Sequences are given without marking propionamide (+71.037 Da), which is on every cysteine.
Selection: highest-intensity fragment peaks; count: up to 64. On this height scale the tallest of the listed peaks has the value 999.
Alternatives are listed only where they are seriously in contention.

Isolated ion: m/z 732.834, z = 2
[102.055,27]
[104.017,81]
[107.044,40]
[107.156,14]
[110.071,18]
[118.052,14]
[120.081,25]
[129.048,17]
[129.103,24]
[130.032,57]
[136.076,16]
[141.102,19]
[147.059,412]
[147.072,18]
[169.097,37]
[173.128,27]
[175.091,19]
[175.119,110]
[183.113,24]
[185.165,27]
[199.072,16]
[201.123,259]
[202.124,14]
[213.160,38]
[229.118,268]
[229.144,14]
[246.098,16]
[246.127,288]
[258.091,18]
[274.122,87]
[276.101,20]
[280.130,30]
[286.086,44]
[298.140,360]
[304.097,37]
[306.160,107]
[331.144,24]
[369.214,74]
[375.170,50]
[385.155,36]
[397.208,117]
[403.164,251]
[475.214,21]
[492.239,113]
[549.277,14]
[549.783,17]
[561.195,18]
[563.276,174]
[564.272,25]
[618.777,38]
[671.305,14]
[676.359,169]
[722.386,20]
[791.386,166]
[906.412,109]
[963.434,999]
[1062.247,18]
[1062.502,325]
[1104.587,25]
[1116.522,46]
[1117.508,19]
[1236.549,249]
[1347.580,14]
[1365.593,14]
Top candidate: VECVGDDIAWMR, high
Modifications: only the fixed ones
Species: Bos taurus
Neutral mass: 1463.653 Da
Stretches of unproven order: none
Ions assigned: {"Imm-E": 102.055, "y1": 175.119, "a2": 201.123, "a2 13C": 202.124, "b2": 229.118, "internal CV-CO": 246.127, "internal CV": 274.122, "internal EC-CO": 276.101, "internal EC-H2O": 286.086, "internal EC": 304.097, "y2": 306.160, "internal CVG": 331.144, "a3": 375.170, "b3-H2O": 385.155, "b3": 403.164, "y3-NH3": 475.214, "y3": 492.239, "y4": 563.276, "y10^2": 618.777, "y5": 676.359, "y6": 791.386, "y7": 906.412, "y8": 963.434, "y9": 1062.502, "y10": 1236.549, "y11-H2O": 1347.580, "y11": 1365.593}

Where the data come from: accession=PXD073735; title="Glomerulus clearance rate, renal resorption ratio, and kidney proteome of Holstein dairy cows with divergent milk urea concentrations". Biological source: Bos taurus. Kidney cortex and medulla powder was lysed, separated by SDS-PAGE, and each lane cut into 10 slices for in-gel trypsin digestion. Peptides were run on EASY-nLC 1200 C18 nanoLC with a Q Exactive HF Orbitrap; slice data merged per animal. Experimental condition: strain: German Holstein; material: kidney cortex and medulla; medium: total mixed ration, 15% crude protein. The digest was prepared with trypsin. MS used: Q Exactive HF.